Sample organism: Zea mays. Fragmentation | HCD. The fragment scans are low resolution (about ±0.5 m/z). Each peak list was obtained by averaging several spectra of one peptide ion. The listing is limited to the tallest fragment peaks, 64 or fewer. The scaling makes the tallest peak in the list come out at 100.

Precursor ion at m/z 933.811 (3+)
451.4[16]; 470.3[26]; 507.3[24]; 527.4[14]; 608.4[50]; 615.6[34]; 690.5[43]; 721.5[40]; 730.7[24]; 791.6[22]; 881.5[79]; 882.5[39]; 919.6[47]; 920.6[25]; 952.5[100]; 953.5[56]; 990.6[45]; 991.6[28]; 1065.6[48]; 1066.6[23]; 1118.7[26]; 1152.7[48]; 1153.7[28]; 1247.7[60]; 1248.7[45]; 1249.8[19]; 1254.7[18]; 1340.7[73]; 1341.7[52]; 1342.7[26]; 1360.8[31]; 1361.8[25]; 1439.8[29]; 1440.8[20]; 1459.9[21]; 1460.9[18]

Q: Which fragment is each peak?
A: y5 at 507.3; y6 at 608.4; y7 at 721.5; y8 at 881.5; y9 at 952.5; y10 at 1065.6; y11 at 1152.7; y13 at 1340.7; y14 at 1439.8; b4 at 470.3; b5 at 527.4; b6 at 690.5; b7 at 791.6; b8 at 919.6; b9 at 990.6; b10 at 1118.7; b11 at 1247.7; b12 at 1360.8; b13 at 1459.9; b13 2+ at 730.7; b8-H2O 2+ at 451.4; y8 13C at 882.5; b8 13C at 920.6; y9 13C at 953.5; b9 13C at 991.6; y10 13C at 1066.6; y11 13C at 1153.7; b11 13C at 1248.7; y13 13C at 1341.7; b12 13C at 1361.8; y14 13C at 1440.8; b13 13C at 1460.9

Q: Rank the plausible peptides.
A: RLSIGYTQAQELVSTSLAC[Carbamidomethyl]LTESGSK
Assignment confidence: 99%
Alternative assignments: -